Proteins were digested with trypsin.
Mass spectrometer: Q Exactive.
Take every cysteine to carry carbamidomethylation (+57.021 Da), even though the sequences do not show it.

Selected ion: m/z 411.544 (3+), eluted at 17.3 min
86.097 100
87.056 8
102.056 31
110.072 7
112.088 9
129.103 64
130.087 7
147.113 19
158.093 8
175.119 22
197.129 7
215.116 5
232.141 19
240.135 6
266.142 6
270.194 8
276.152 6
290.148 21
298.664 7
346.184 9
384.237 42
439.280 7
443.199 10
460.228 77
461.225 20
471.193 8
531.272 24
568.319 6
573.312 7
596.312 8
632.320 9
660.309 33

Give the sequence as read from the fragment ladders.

Precursor (3+) at m/z 411.544: neutral mass 1231.610 Da.

The y ions, taken from the C-terminus, build up from water plus a proton (19.018):
y1 175.119: +156.101 = R
y2 232.141: +57.022 = G
y3 346.184: +114.043 = N
y4 460.228: +114.044 = N
y5 573.312: +113.084 = L/I
The gap from the last y ion to the whole peptide (MH+) is 659.31, which corresponds to an unresolved gap

b ladder, starting at 1.007 for a proton, read from the N-terminus:
b2 270.194: +269.187 = a gap consistent with L/I + R
b3 384.237: +114.043 = N
b4 531.272: +147.035 = M(+15.99)
b5 660.309: +129.037 = E

Reading, N- to C-terminus: (269.187 Da)NM(ox)ELNNGR (unresolved stretches are given as masses). Read L as L or I.

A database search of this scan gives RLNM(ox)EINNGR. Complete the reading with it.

269.187 Da is RL, whose residues add up to 269.185.
Peptide mass: 1231.609 Da (calculated).

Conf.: 99%
Peak identities: 86.097 imm L/I, 87.056 imm N, 102.056 imm E, 112.088 imm R-NH3, 158.093 y1-NH3, 175.119 y1, 215.116 y2-NH3, 232.141 y2, 266.142 b4^2, 270.194 b2, 346.184 y3, 384.237 b3, 443.199 y4-NH3, 460.228 y4, 531.272 b4, 573.312 y5, 632.320 a5, 660.309 b5